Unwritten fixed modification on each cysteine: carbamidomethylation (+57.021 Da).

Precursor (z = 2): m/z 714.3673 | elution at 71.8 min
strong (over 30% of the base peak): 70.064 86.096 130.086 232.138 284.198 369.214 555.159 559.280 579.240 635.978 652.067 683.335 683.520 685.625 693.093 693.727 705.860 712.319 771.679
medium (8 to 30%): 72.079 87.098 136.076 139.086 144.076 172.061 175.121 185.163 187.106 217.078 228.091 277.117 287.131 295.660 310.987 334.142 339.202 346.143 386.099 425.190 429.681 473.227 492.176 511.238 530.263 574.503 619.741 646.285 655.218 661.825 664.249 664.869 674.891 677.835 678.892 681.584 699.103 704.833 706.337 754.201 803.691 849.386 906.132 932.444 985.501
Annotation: no ion series assigned
Sequences that fit: no peptide assigned

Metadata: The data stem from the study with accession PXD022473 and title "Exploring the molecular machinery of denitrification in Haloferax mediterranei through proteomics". Origin (species): Haloferax mediterranei ATCC 33500. Sample conditions: strain: R-4 (ATCC 33500); material: membrane fraction (detergent micelles); genotype: wild type; treatment: anaerobic with 50 mM nitrate (denitrifying); time: 6 days anaerobic incubation; medium: 20% salt water with 0.5% yeast extract; extract: Triton X-100 solubilised membrane proteins; method: reversed-phase peptide LC, positive ESI QTOF, Auto MS/MS. Peptides were produced with trypsin as the protease. MS/MS fragmentation: CID.